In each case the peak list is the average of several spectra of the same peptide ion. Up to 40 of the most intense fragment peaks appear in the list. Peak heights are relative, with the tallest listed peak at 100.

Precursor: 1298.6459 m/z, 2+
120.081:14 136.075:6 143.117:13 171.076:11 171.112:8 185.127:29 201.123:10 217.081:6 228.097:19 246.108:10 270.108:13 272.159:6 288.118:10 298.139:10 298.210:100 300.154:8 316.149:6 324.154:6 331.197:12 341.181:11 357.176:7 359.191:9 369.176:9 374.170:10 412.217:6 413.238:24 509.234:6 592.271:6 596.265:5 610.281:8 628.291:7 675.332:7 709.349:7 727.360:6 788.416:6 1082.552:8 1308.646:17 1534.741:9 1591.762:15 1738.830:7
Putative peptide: STGIADTVLFGPEPEFFLFDDIR[Label:13C(6)15N(4)] (high)
Elemental formula: C115[13C]6H176N22[15N]4O37 | Monoisotopic mass: 2595.2772 Da | Matched intensity: 90% | Bonds covered: 12 of 22 | From protein: Glutamine synthetase (glnA, P0A9C5) | Protein's organism: Escherichia coli | Residues whose order the peaks leave open: S1-G3, A5-L9, P12-E13, P14-E15, F19-D20
Assigned peaks:
185.127,y1+
298.210,y2+
413.238,y3+
675.332,y5+
788.416,y6+
1082.552,y8+
1308.646,y10+
1534.741,y12+
1591.762,y13+
1738.830,y14+
246.108,b3+
359.191,b4+
171.076,b2-H2O+
228.097,b3-H2O+
341.181,b4-H2O+
412.217,b5-H2O+
628.291,b7-H2O+
727.360,b8-H2O+
331.197,a4+
143.117,internal GI-CO
171.112,internal GI
201.123,internal TV
217.081,internal DT
270.108,internal ADT-H2O
272.159,internal TGI
288.118,internal ADT
298.139,internal DTV-H2O
300.154,internal IAD
316.149,internal DTV
324.154,internal PEP
357.176,internal GIAD
374.170,internal PEF
120.081,imm(F)

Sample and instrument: The material is from Escherichia coli. The method of fragmentation was HCD.